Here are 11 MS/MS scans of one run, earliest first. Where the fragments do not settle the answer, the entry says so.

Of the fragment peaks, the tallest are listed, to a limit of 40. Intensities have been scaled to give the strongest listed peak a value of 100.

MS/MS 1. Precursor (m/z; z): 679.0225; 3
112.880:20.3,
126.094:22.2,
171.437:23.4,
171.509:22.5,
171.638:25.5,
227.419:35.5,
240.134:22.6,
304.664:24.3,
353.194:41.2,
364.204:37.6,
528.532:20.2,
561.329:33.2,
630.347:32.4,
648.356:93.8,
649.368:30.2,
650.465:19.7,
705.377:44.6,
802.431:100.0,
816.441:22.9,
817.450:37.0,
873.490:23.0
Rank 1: [+304.2054]-AGGASPAASSTAPPPAQHR
Chance of being right: 0.90
PTMs: an iTRAQ 8-plex tag on the N-terminus
Chemical formula: C79[13C]7H139N28[15N]O28
Precursor error: -4.6 ppm
Bonds covered: 6 of 18
Fragment matches: 240.13: internal PAA; 304.66: y5 2+; 353.19: y6 2+; 561.33: b4; 630.35: b5-H2O; 648.36: b5; 705.38: y6; 802.43: y7; 816.44: b7

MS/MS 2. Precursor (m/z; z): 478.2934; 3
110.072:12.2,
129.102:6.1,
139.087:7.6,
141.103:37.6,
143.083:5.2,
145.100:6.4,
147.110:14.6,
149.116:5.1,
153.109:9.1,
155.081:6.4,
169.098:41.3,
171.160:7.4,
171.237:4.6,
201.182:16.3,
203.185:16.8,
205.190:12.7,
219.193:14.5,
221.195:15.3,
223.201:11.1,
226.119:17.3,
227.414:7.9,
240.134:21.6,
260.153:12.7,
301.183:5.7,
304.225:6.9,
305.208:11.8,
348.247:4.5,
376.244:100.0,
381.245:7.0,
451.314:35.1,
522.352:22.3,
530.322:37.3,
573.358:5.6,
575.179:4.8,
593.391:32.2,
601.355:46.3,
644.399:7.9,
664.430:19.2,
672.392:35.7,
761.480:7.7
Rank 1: [+304.2054]-APGAAPAAAK[+304.2054]
Chance of being right: 0.99
PTMs: an iTRAQ 8-plex tag on the N-terminus and an iTRAQ 8-plex tag on K10
Chemical formula: C50[13C]14H109N17[15N]2O17
Precursor error: -5.3 ppm
Bonds covered: 8 of 9
Fragment matches: 141.10: internal AP-CO; 143.08: internal AA; 155.08: internal PG; 169.10: internal AP; 226.12: internal PGA; 240.13: internal AAP; 376.24: b1; 381.25: y5 2+; 451.31: y1; 522.35: y2; 530.32: b3; 593.39: y3; 601.36: b4; 644.40: a5; 664.43: y4; 672.39: b5; 761.48: y5

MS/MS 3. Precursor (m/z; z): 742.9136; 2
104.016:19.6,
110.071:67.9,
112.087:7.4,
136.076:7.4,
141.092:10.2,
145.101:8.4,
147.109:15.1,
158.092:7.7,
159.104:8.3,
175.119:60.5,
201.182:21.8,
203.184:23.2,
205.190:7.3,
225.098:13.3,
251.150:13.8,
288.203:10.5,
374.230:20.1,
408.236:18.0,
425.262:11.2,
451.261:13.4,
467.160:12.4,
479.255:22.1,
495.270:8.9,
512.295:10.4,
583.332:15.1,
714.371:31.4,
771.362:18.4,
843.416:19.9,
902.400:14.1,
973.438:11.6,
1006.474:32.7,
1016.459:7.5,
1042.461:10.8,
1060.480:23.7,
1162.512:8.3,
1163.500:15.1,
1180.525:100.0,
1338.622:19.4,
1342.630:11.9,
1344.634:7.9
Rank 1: [+304.2054]-GC[+57.0215]HLLVATPGR
Chance of being right: 0.40
Alternatives: [+304.2054]-WLC[+57.0215]FERIR isolated at M+1 (0.15)
Fragment matches (best match): 110.07: imm(H); 112.09: imm(R-NH3); 158.09: y1-NH3; 175.12: y1

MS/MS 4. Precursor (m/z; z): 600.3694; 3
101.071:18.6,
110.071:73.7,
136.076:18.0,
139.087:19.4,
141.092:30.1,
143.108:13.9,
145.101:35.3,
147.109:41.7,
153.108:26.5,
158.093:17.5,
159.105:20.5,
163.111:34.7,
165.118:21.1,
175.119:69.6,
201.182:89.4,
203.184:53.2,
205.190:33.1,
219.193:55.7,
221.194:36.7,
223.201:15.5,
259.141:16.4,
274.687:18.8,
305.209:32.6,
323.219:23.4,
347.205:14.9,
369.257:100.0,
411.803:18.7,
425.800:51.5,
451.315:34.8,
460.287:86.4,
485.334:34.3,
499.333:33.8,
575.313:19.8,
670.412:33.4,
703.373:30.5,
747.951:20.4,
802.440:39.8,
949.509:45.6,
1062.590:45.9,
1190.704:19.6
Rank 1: [+304.2054]-K[+304.2054]LFVQDLATR
Chance of being right: 0.85
Alternatives: [+304.2054]-K[+304.2054]LFVQDLTAR (0.10)
PTMs: an iTRAQ 8-plex tag on the N-terminus and an iTRAQ 8-plex tag on K1
Chemical formula: C68[13C]14H139N21[15N]2O21
Precursor error: -3.5 ppm
Bonds covered: 8 of 9
Fragment matches (best match): 101.07: imm(Q); 158.09: y1-NH3; 175.12: y1; 259.14: y2-NH3; 347.21: y3; 369.26: b1 2+; 425.80: b2 2+; 460.29: y4; 499.33: b3 2+; 575.31: y5; 670.41: b6 2+; 703.37: y6; 802.44: y7; 949.51: y8; 1062.59: y9

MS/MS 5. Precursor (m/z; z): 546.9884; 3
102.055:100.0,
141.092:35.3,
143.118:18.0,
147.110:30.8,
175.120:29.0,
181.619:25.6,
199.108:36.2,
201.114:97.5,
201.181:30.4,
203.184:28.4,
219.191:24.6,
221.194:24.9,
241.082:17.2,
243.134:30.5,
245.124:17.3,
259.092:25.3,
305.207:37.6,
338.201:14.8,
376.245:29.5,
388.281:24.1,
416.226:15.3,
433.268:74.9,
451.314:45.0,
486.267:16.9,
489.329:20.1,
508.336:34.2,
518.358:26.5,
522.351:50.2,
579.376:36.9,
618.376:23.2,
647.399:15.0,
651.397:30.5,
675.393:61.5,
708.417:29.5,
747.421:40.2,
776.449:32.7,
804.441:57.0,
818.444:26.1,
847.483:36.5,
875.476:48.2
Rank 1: [+304.2054]-QELEAELAK[+304.2054]
Chance of being right: 0.90
PTMs: an iTRAQ 8-plex tag on the N-terminus and an iTRAQ 8-plex tag on K9
Chemical formula: C58[13C]14H123N17[15N]2O23
Precursor error: -1.0 ppm
Bonds covered: 6 of 8
Fragment matches: 102.06: imm(E); 433.27: b1; 451.31: y1; 522.35: y2; 647.40: a3; 675.39: b3; 804.44: b4; 875.48: b5

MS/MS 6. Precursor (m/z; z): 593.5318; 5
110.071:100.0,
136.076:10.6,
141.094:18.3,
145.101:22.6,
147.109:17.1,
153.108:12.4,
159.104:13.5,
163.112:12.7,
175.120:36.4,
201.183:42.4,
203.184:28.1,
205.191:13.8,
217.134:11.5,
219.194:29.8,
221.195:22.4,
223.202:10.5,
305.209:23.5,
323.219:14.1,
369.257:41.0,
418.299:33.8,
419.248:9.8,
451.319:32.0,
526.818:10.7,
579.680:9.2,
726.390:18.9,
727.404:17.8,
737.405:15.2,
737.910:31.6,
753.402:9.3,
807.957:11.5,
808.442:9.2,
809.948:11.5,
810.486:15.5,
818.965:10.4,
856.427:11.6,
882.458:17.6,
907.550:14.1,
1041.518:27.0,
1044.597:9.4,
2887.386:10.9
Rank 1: [+304.2054]-ILQHK[+304.2054]DEFNADHPFIYIVR
Chance of being right: 0.90
PTMs: an iTRAQ 8-plex tag on the N-terminus and an iTRAQ 8-plex tag on K5
Chemical formula: C124[13C]14H211N35[15N]2O35
Precursor error: -1.8 ppm
Bonds covered: 5 of 18
Fragment matches: 110.07: imm(H); 136.08: imm(Y); 175.12: y1; 418.30: b1; 810.49: y6; 907.55: y7; 1044.60: y8

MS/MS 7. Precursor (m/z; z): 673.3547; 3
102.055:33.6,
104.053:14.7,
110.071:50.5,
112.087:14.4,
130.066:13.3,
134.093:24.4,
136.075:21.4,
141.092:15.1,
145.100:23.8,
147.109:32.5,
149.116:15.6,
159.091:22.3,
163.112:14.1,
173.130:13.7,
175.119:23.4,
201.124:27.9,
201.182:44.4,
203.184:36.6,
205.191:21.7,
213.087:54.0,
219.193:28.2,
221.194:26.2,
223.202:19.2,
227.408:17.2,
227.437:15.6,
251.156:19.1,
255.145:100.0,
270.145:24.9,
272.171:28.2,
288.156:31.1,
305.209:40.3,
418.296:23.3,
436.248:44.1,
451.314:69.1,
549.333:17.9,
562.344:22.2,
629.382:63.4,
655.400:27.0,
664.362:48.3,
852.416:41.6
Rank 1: [+304.2054]-MIDMGFEPDVQK[+304.2054]
Chance of being right: 0.70
Fragment matches: 102.06: imm(E); 104.05: imm(M); 305.21: cleaved tag; 436.25: b1; 451.31: y1; 549.33: b2; 562.34: y2-NH3; 664.36: b3; 852.42: b5

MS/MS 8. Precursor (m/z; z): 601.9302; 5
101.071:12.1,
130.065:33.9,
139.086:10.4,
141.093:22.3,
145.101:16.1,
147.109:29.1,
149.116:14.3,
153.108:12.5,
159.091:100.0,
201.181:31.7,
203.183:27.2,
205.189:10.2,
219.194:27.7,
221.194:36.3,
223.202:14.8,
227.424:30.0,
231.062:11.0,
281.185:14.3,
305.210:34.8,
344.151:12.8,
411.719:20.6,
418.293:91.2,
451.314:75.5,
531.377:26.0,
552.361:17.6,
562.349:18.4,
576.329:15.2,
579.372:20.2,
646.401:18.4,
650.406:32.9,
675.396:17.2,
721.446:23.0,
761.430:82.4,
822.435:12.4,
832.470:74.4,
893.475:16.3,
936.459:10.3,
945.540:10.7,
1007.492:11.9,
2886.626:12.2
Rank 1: [+304.2054]-LLDDAIAGDK[+304.2054]SDEWFAAQK[+304.2054]
Chance of being right: 0.99
PTMs: an iTRAQ 8-plex tag on the N-terminus, an iTRAQ 8-plex tag on K10 and an iTRAQ 8-plex tag on K19
Chemical formula: C114[13C]21H213N32[15N]3O41
Precursor error: -4.2 ppm
Bonds covered: 10 of 18
Fragment matches: 101.07: imm(Q); 159.09: imm(W); 305.21: cleaved tag; 418.29: b1; 451.31: y1; 531.38: b2; 562.35: y2-NH3; 579.37: y2; 646.40: b3; 650.41: y3; 721.45: y4; 761.43: b4; 832.47: b5; 945.54: b6

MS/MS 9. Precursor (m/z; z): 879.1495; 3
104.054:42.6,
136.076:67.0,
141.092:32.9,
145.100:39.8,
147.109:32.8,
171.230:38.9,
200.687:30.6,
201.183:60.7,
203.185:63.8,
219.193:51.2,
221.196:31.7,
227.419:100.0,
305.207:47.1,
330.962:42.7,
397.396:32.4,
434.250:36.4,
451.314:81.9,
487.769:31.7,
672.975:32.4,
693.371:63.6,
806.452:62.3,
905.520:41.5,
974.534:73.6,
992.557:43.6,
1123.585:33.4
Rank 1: [+304.2054]-ETTGIVSMVYTQSEILQK[+304.2054]
Chance of being right: 0.90
PTMs: an iTRAQ 8-plex tag on the N-terminus and an iTRAQ 8-plex tag on K18
Chemical formula: C102[13C]14H195N27[15N]2O37S
Precursor error: -5.0 ppm
Bonds covered: 7 of 17
Fragment matches: 104.05: imm(M); 136.08: imm(Y); 434.25: b1; 451.31: y1; 693.37: b4; 806.45: b5; 905.52: b6; 974.53: b7-H2O; 992.56: b7; 1123.59: b8

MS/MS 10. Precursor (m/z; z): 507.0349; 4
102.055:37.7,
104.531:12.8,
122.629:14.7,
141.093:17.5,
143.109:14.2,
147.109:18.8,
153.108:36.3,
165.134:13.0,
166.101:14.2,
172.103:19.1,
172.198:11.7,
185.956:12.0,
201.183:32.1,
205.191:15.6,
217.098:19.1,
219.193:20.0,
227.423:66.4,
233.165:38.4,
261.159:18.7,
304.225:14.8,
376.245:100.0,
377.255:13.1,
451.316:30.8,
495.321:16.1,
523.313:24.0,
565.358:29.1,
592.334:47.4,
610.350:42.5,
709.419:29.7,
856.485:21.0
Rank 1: [+304.2054]-AFSVFLFNTENK[+304.2054]
Chance of being right: 0.95
PTMs: an iTRAQ 8-plex tag on the N-terminus and an iTRAQ 8-plex tag on K12
Chemical formula: C81[13C]14H145N21[15N]2O25
Precursor error: -4.3 ppm
Bonds covered: 7 of 11
Fragment matches: 102.06: imm(E); 233.17: internal FL-CO; 261.16: internal FL; 376.25: b1; 451.32: y1; 495.32: a2; 523.31: b2; 565.36: y2; 592.33: b3-H2O; 610.35: b3; 709.42: b4; 856.49: b5

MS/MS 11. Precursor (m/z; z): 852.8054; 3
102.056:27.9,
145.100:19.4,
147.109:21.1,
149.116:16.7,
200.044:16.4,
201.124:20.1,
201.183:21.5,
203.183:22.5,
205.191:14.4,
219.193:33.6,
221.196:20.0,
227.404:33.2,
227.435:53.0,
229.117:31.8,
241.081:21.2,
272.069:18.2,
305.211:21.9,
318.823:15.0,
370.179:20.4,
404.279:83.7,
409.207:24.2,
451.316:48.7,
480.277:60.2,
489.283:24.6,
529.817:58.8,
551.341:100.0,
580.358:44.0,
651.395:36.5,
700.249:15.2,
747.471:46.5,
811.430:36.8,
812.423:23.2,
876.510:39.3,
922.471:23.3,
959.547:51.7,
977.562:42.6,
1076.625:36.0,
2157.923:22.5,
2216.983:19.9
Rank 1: [+304.2054]-VFPVETVVEEAIQC[+57.0215]AEK[+304.2054]
Chance of being right: 0.90
PTMs: an iTRAQ 8-plex tag on the N-terminus, carbamidomethylation on C14 and an iTRAQ 8-plex tag on K17
Chemical formula: C100[13C]14H186N26[15N]2O35S
Precursor error: +6.9 ppm
Bonds covered: 10 of 16
Fragment matches: 102.06: imm(E); 201.12: internal TV; 229.12: internal VE; 305.21: cleaved tag; 404.28: b1; 451.32: y1; 551.34: b2; 580.36: y2; 651.40: y3; 747.47: b4; 811.43: y4; 876.51: b5; 959.55: b6-H2O; 977.56: b6; 1076.63: b7

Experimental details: Taxon: Capra hircus. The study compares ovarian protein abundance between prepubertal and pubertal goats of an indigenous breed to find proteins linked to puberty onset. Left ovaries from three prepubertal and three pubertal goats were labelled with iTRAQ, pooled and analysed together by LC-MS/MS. Experimental condition: strain: Anhui white goat; material: ovary; itraq mix: prepubertal and pubertal ovaries. Digestion of the proteins employed trypsin. The mass spectrometer was Q Exactive HF.